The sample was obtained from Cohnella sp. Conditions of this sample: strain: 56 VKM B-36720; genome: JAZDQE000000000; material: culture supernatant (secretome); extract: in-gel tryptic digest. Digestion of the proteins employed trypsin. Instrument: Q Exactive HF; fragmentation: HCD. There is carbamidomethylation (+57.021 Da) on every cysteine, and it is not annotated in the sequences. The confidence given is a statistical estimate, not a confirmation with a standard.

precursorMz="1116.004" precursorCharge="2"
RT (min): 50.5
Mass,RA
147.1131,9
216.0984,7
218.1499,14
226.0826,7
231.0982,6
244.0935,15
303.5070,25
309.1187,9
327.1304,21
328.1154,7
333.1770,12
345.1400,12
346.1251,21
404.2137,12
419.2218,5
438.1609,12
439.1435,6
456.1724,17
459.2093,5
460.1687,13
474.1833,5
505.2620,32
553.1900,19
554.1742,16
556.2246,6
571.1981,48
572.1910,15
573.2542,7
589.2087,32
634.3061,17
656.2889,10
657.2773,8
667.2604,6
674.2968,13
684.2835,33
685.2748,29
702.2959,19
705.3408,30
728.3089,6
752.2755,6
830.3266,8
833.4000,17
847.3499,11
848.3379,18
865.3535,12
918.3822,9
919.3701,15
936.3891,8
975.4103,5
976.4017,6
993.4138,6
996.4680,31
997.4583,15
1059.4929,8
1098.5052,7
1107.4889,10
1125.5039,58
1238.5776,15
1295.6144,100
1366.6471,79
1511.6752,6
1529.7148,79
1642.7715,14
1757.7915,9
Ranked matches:
1. ENTEDIYAGIEYQAETADAK (secure, 99%)
Modified residues: none | Monoisotopic mass: 2229.9914 Da | Neutral mass: 2229.993 Da | Stretches of unproven order: E1-N2
Assignments:
147.11,y1
218.15,y2
333.18,y3
404.21,y4
505.26,y5
634.31,y6
705.34,y7
833.40,y8
996.47,y9
1125.50,y10
1238.58,y11
1295.61,y12
1366.65,y13
1529.71,y14
244.09,b2
345.14,b3
474.18,b4
589.21,b5
702.30,b6
865.35,b7
936.39,b8
993.41,b9
226.08,b2-H2O
327.13,b3-H2O
328.12,b3-NH3
456.17,b4-H2O
571.20,b5-H2O
572.19,b5-NH3
684.28,b6-H2O
685.27,b6-NH3
847.35,b7-H2O
848.34,b7-NH3
918.38,b8-H2O
919.37,b8-NH3
975.41,b9-H2O
976.40,b9-NH3
216.10,a2
674.30,a6
1107.49,precursor-NH3++
231.10,internal-TE
346.13,internal-TED
459.21,internal-TEDI
460.17,internal-NTED